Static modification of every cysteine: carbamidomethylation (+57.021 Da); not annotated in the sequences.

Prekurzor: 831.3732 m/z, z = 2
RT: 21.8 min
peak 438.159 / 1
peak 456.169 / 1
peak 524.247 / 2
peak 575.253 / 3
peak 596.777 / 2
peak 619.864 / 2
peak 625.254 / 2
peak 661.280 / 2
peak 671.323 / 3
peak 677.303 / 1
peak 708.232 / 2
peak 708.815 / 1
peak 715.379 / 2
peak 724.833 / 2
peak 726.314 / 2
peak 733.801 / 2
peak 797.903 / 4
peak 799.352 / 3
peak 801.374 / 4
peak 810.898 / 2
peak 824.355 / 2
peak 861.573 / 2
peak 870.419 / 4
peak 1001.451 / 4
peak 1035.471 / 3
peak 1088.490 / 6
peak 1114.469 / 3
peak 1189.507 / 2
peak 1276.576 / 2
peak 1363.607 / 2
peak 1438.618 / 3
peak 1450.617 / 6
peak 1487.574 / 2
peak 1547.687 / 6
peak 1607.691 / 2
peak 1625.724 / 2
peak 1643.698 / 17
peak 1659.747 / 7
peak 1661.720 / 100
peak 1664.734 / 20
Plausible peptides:
#1 NPSSSTSMAQFDAYR, probability 99%
Mods: none; Elemental formula: C69H104N20O26S; Calculated mass: 1660.7151 Da; Precursor error: +10.1 ppm; Share of listed intensity explained: 59%; Cleavages seen: 10 of 14; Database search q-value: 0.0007; Neutral mass: 1660.732 Da
Peak identities: b5-NH3 (456.169) | y4 (524.247) | b7 (661.280) | y5 (671.323) | y7 (870.419) | y8 (1001.451) | y9 (1088.490) | y10 (1189.507) | y11 (1276.576) | y12 (1363.607) | y13 (1450.617) | y14 (1547.687) | p (1661.720)

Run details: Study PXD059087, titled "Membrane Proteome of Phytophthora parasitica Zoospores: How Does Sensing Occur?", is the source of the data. The sample was obtained from Phytophthora nicotianae. Recorded for this sample: material: zoospore cell body membrane fraction; time: zoospore stage; medium: V8 liquid medium, then 2% water agar for 7 days, zoospores released in water; extract: membrane-enriched (Mem-PER), SDS-PAGE gel band in-gel tryptic digest. The proteins were cleaved with trypsin. The peptides were measured on timsTOF Pro.